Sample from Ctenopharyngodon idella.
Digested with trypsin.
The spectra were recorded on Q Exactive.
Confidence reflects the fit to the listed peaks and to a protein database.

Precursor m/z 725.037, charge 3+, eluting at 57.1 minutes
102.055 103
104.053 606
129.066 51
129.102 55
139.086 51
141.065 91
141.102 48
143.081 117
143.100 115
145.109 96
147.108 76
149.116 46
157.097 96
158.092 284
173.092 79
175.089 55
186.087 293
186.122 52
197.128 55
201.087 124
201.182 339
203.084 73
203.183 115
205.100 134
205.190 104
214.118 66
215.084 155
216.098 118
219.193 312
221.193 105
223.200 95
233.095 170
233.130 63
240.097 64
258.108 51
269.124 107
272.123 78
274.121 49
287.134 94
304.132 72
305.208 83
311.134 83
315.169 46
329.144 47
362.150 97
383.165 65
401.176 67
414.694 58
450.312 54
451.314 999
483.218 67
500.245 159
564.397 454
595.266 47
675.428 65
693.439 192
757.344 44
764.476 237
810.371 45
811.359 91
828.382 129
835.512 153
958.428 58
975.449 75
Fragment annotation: y1 +K[iTRAQ8plex] = 451.31; y2 +I = 564.40; y3 +E = 693.44; y4 +A = 764.48; y5 +A = 835.51; b2 +NA = 186.09; b3 +T = 287.13; b4 +N = 401.18; b5 +V = 500.25; b7 +EQ = 757.34; b8 +A = 828.38; b9 +F = 975.45; y3-H2O = 675.43; b3-H2O = 269.12; b4-H2O = 383.17; b5-NH3 = 483.22; b8-H2O = 810.37; b8-NH3 = 811.36; b9-NH3 = 958.43; a2 = 158.09; AA internal = 143.08; AT internal = 173.09; MA-CO internal = 175.09; NV-CO internal = 186.12; AE internal = 201.09; MA internal = 203.08; MT-CO internal = 205.10; NV internal = 214.12; MT-H2O internal = 215.08; TN internal = 216.10; MT internal = 233.10; EQ-H2O internal = 240.10; EQ internal = 258.11; AAE internal = 272.12; MAA internal = 274.12; TMA internal = 304.13; EQA-H2O internal = 311.13; EQA internal = 329.14; Imm-E = 102.06; Imm-M = 104.05
Candidate: NATNVEQAFMTMAAEIK[iTRAQ8plex]
P(correct): 99%
Share of listed intensity explained: 72%
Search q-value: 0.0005
From protein: Ras-related protein Rab-1A (A0A411F0Q3)
Residues: 154-170
Residues the ladder does not order: N1-A2, E6-Q7, M10-M12